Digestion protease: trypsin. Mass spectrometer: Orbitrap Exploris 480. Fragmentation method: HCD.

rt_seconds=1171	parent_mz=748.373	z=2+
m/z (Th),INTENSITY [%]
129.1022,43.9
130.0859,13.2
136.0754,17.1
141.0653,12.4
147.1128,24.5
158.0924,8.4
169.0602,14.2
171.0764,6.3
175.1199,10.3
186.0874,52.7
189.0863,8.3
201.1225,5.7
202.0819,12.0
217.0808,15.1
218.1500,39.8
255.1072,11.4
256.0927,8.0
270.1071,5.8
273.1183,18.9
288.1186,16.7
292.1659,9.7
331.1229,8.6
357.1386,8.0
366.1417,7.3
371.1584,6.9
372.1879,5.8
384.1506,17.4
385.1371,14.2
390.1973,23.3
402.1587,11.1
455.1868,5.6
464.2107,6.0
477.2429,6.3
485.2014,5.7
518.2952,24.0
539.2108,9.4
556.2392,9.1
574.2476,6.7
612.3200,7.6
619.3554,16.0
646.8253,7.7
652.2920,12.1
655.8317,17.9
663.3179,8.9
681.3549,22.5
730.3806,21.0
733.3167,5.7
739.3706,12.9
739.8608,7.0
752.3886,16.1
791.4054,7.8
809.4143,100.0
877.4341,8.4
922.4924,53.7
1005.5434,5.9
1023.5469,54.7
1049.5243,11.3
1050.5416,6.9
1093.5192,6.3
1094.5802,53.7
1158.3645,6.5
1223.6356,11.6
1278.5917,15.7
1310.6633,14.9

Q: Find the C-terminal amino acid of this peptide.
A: It is lysine (K).

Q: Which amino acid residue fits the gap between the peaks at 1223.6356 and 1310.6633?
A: The observed gap, 87.0277, agrees with the residue mass of serine (S), 87.0320.

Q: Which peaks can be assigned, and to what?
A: 147.1128 is y1 +K; 218.1500 is y2 +A; 390.1973 is y4 +GD; 518.2952 is y5 +K; 681.3549 is y6 +Y; 752.3886 is y7 +A; 809.4143 is y8 +G; 922.4924 is y9 +L; 1023.5469 is y10 +T; 1094.5802 is y11 +A; 1223.6356 is y12 +E; 612.3200 is y12 2+; 1310.6633 is y13 +S; 655.8317 is y13 2+; 186.0874 is b2 +AN; 273.1183 is b3 +S; 402.1587 is b4 +E; 574.2476 is b6 +AT; 1278.5917 is b13; 129.1022 is y1-H2O; 130.0859 is y1-NH3; 201.1225 is y2-NH3; 372.1879 is y4-H2O; 791.4054 is y8-H2O; 1005.5434 is y10-H2O; 646.8253 is y13-H2O 2+; 169.0602 is b2-NH3; 255.1072 is b3-H2O; 256.0927 is b3-NH3; 384.1506 is b4-H2O; 385.1371 is b4-NH3; 455.1868 is b5-H2O; 556.2392 is b6-H2O; 158.0924 is a2; 739.3706 is p-H2O 2+; 739.8608 is p-NH3 2+; 189.0863 is SE-CO internal; 202.0819 is NS internal; 217.0808 is SE internal; 270.1071 is SEA-H2O internal; 288.1186 is SEA internal; 292.1659 is YK internal; 331.1229 is NSE internal; 464.2107 is YKGD internal; 136.0754 is immonium Y

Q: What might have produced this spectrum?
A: ANSEATLGAYKGDAK
Confidence in the match: 0.99
Lower-ranked matches: none found